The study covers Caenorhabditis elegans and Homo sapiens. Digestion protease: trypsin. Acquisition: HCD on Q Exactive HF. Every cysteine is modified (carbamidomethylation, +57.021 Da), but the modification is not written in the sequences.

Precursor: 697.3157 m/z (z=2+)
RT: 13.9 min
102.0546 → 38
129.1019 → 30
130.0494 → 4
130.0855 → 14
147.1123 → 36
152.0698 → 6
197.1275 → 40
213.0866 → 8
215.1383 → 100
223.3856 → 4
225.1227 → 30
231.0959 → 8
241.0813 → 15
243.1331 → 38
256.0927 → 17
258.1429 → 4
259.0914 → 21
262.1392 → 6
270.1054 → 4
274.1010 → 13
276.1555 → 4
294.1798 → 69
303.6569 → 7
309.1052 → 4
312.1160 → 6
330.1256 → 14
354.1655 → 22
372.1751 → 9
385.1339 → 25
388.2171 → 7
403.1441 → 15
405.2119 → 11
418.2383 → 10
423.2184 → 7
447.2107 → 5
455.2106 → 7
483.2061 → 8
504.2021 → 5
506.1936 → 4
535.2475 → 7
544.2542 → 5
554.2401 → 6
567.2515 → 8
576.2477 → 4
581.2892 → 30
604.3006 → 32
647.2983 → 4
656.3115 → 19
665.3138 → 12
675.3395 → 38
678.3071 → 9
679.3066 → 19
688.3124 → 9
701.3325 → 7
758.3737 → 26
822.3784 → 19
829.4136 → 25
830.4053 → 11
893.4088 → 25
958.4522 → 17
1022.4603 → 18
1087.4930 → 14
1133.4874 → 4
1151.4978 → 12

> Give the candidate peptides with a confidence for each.
ELEEAM(+15.99)AGERDK 99%

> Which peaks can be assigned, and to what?
ion	m/z
a1	102.05
y1-H2O	129.10
y1-NH3	130.09
y1	147.11
a2	215.14
b2-H2O	225.12
int EE-CO	231.10
int EE-H2O	241.08
b2	243.13
int EE	259.09
y2	262.14
int EEA-H2O	312.12
int EEA	330.13
b3-H2O	354.17
b3	372.18
y3	418.24
y8^2+	447.21
b4-H2O	483.21
y10-CH4SO^2+	544.25
b5-H2O	554.24
y10-H2O^2+	567.25
y10^2+	576.25
y5	604.30
prec-CH4SO^2+	665.31
y6	675.34
prec-H2O^2+	688.31
y7-CH4SO	758.37
y7	822.38
y8-CH4SO	829.41
y8	893.41
y9-CH4SO	958.45
y9	1022.46
y10-CH4SO	1087.49
y10-H2O	1133.49
y10	1151.50